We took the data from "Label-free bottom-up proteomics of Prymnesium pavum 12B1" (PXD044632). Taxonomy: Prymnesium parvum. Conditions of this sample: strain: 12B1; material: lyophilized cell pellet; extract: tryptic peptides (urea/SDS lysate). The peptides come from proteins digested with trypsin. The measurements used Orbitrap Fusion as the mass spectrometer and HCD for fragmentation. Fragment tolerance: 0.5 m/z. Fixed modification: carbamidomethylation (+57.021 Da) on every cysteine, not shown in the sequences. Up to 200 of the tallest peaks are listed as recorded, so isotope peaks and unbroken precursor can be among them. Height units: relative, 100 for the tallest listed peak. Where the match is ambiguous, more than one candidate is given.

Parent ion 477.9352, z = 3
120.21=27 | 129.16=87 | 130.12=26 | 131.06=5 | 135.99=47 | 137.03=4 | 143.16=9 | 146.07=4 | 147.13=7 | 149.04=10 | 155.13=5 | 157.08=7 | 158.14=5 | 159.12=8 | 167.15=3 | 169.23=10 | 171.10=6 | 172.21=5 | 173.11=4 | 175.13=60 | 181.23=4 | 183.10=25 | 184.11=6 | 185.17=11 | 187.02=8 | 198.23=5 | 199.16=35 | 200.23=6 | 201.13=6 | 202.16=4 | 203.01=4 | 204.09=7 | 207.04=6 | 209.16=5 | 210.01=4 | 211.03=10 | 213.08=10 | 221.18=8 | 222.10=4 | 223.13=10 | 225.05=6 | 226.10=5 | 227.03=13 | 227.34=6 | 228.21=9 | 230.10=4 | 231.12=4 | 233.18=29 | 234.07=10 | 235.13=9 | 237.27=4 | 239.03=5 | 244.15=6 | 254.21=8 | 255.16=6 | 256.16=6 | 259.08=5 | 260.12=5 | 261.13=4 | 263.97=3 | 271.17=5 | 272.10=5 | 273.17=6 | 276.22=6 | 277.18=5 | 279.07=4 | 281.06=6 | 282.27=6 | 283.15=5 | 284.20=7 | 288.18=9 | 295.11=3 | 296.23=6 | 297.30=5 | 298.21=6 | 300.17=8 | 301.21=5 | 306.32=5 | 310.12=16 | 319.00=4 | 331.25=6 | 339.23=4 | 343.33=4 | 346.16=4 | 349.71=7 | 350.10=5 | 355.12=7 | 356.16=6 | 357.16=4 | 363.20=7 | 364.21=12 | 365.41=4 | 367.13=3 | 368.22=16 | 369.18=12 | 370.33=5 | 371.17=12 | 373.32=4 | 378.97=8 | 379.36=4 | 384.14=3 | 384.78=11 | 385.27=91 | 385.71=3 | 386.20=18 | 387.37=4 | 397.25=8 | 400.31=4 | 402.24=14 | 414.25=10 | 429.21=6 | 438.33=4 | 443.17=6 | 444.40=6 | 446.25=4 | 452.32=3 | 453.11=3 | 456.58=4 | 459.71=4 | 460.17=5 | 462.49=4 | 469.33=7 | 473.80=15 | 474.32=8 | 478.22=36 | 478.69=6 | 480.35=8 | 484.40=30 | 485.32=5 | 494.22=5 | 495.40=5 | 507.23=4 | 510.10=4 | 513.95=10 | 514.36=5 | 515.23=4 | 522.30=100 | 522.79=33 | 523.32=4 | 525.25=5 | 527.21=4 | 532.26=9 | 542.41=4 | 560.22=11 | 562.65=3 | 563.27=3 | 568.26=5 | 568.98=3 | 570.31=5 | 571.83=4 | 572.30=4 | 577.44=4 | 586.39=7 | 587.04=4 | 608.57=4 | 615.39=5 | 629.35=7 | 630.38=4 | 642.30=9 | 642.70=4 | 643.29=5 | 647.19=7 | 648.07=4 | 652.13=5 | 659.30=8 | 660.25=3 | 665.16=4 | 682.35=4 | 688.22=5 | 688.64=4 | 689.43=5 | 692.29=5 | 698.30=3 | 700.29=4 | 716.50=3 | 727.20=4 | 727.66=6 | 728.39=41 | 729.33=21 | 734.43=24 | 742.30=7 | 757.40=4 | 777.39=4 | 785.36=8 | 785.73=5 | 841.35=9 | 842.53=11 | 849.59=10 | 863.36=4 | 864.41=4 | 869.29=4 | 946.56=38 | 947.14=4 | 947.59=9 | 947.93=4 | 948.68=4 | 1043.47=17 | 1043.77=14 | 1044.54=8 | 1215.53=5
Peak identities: y1 +R (175.13); y2 +I (288.18); y3 +P (385.27); y4 +V (484.40); y6 +SY (734.43); y7 +D (849.59); y8 +P (946.56); y8 2+ (473.80); y9 +P (1043.47); y9 2+ (522.30); b6 (698.30); b7 +S (785.36); b3-H2O (371.17); a2 (233.18); imm F (120.21); imm Y (135.99); y4 iso1 (485.32)
Best candidate: IFKPPDSYVPIR, very high
Formula: C69H106N16O17 | Calculated mass: 1430.7922 Da | Backbone bonds with an ion: 9 of 11 | Protein: TOG domain-containing protein (AB1Y20_017393, A0AB34JNA8) | Residues the ladder does not order: I1-K3